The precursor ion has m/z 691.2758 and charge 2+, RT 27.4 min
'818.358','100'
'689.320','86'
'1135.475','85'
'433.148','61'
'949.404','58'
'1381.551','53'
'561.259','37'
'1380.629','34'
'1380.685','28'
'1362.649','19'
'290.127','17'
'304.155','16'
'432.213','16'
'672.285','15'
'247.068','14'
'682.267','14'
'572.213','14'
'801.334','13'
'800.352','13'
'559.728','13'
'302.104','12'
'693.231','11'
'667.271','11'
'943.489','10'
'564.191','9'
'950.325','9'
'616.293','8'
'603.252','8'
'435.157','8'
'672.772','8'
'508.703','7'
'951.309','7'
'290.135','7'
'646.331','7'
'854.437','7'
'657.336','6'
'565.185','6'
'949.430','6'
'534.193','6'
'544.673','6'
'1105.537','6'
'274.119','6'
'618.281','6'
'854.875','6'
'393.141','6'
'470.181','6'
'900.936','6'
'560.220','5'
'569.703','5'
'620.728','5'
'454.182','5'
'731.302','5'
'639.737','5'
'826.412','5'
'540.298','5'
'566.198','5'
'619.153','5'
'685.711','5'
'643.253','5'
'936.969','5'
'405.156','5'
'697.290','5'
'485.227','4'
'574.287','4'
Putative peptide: MDWMEQEQER
Probability correct: 99%
PTMs: none | Formula: C56H84N16O21S2 | Specificity: one end was not made by the enzyme | Order not fixed by the main ion series: M1-D2, E9-R10
What each peak is:
- b2, 247.068
- y2, 304.155
- a3, 405.156
- y3, 432.213
- b3, 433.148
- y8-17(2+), 559.728
- y4, 561.259
- b4, 564.191
- y5-17, 672.285
- precursor-18(2+), 682.267
- y5, 689.320
- b5, 693.231
- y6-18, 800.352
- y6-17, 801.334
- y6, 818.358
- y7, 949.404
- b7, 950.325
- y8, 1135.475

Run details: Proteolytic enzyme: trypsin.